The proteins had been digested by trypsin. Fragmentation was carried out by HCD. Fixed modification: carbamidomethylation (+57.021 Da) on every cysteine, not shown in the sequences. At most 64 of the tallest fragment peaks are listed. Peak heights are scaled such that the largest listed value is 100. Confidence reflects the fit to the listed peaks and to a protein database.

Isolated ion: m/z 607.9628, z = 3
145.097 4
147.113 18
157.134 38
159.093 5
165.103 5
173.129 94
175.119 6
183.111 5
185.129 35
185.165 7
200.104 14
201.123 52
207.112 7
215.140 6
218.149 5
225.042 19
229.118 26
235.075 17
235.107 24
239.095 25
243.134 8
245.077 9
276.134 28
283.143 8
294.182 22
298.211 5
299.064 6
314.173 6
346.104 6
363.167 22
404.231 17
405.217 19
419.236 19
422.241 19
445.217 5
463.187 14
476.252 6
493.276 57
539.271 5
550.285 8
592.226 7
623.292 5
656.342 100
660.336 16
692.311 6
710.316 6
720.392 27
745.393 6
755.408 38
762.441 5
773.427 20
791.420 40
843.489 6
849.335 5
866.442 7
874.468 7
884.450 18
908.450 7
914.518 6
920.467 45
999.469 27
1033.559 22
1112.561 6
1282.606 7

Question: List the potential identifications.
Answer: SLFQSM(ox)IDEVYAQFK
Estimated confidence: very strong

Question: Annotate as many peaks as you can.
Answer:
  656.342 y5+
  173.129 a2+
  493.276 y4+
  201.123 b2+
  755.408 y6+
  276.134 internal-FQ
  999.469 y8+
  229.118 internal-ID
  235.107 internal-YA
  363.167 internal-FQS
  294.182 y2+
  422.241 y3+
  405.217 y3-NH3+
  147.113 y1+
  884.450 y7+
  235.075 internal-SM(ox)
  404.231 y3-H2O+
  463.187 internal-SM(ox)ID
  200.104 internal-AQ
  245.077 internal-DE
  207.112 internal-YA-CO
  866.442 y7-H2O+
  1112.561 y9+
  476.252 b4+
  692.311 b6-H2O+
  710.316 b6+
  183.111 b2-H2O+

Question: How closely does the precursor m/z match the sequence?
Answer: We calculate m/z 607.9624, so the error is +0.6 ppm.

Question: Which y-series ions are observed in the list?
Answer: y1, y2, y3, y4, y5, y6, y7, y8 and y9.